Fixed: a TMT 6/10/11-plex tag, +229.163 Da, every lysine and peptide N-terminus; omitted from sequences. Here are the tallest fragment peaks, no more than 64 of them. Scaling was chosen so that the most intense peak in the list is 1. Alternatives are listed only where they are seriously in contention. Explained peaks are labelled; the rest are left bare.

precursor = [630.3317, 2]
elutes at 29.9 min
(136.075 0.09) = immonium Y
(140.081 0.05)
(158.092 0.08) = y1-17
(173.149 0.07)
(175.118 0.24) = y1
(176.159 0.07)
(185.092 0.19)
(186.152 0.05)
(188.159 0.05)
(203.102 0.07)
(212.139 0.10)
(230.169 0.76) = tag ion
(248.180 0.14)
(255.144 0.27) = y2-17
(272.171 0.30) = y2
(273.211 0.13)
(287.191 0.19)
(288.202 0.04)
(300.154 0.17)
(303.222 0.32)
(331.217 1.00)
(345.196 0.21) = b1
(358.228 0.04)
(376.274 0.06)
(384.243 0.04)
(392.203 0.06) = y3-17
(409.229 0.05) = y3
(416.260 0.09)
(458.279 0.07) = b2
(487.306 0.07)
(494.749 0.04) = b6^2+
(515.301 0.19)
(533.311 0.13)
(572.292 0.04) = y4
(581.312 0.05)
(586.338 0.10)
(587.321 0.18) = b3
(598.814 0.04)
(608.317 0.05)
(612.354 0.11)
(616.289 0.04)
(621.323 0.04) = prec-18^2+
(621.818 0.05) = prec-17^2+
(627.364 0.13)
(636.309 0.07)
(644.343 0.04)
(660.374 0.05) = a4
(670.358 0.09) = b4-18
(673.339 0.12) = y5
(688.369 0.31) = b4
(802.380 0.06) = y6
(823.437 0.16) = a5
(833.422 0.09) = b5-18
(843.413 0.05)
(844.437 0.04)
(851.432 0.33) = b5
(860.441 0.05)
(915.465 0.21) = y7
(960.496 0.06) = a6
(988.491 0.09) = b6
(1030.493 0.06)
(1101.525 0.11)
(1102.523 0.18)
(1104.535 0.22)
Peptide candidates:
1) DLETYHPR: almost certain
PTMs: only the fixed ones
Monoisotopic mass: 1258.6509 Da
Intensity explained: 47%
Cleavages seen: 7 of 7
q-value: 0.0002
Protein: Myomesin and myosin binding protein (MnM, Q9VZT8)
Organism: Drosophila melanogaster
Precursor neutral mass: 1258.649 Da

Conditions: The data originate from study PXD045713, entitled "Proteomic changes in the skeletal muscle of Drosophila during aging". The biological material was derived from Drosophila melanogaster. Experimental condition: run type: fraction series; strain: w1118; material: thorax (skeletal muscle), male; mixed conditions: age 1 week and 8 weeks; fraction: 5. Digestion enzyme: trypsin. Acquisition: HCD on Orbitrap Fusion.